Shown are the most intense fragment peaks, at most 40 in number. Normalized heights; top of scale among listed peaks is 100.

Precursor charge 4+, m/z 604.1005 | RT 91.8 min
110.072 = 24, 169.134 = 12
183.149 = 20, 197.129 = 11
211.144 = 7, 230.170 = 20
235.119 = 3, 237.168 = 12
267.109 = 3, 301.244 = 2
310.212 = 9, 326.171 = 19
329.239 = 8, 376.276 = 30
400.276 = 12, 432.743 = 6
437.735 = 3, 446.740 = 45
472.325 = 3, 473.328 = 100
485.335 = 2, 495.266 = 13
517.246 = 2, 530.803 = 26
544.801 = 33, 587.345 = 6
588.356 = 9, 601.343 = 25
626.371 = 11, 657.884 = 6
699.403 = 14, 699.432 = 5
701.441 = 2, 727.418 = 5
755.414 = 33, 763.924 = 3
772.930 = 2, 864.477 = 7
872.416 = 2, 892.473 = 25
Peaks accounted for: 110.072: H immonium, 169.134: internal PV-CO, 183.149: internal PL-CO, 197.129: internal PV, 211.144: internal PL, 230.170: intact tag, 235.119: internal HP, 237.168: y(2)^2, 267.109: internal EH, 301.244: a(1), 310.212: internal PVL, 326.171: internal PLN(deam), 329.239: b(1), 376.276: y(1), 400.276: b(2), 437.735: b(6)-H2O^2, 446.740: b(6)^2, 473.328: y(2), 495.266: b(7)^2, 544.801: b(8)^2, 588.356: y(3), 601.343: b(9)^2, 626.371: b(4), 657.884: b(10)^2, 699.403: b(11)-H2O^2, 701.441: y(4), 727.418: a(5), 755.414: b(5), 763.924: b(12)-H2O^2, 772.930: b(12)^2, 864.477: a(6), 892.473: b(6)
Rank 1: (tmt)-VAPEEHPVLLTEAPLN(deam)PK(tmt) [99%]
Chemical formula: C105[13C]8H183N23[15N]2O32; Precursor error: +2.4 ppm; Intensity explained: 91%; Bond coverage: 14 of 17; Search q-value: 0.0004; Precursor neutral mass: 2412.373 Da

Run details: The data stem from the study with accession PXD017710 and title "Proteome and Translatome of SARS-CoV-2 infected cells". Biological source: Homo sapiens. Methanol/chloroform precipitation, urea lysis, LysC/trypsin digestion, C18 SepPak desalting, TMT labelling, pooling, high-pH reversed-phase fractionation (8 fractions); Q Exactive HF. The sample: run type: fraction series; material: cells; fraction: 3. The proteins were cleaved with trypsin. The instrument was Q Exactive HF, and the fragmentation method was HCD.